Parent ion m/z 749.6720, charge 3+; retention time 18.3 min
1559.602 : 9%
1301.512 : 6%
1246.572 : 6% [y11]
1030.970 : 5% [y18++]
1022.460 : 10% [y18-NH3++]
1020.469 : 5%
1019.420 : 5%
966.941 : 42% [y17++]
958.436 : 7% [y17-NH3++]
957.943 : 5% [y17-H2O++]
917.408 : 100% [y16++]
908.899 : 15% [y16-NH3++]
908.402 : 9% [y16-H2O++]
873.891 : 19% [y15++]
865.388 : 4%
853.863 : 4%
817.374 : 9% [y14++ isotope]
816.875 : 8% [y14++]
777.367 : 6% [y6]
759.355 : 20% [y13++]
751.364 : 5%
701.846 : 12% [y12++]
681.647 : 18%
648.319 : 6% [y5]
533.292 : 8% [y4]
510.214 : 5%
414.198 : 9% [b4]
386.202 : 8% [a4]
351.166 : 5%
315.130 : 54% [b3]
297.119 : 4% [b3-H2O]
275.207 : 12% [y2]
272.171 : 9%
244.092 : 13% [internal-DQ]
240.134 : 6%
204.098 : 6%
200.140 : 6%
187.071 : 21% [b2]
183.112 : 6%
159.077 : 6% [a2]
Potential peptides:
1. ADQVSNDDRPEGSVEDEEKK (confidence 0.99)
Mods: none; Mass error: +0.3 ppm; Organism: Homo sapiens; Neutral mass: 2245.994 Da; Order taken from the database: A1-D2, P10-V14

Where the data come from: Sample: Homo sapiens. Conditions of this sample: material: peripheral blood mononuclear cell nuclear extract; treatment: none (nuclear proteome); extract: nuclear extract, FASP digest; method: label-free, SAX fractionation; fraction: SAX pH 3. Ion dissociation was performed by HCD.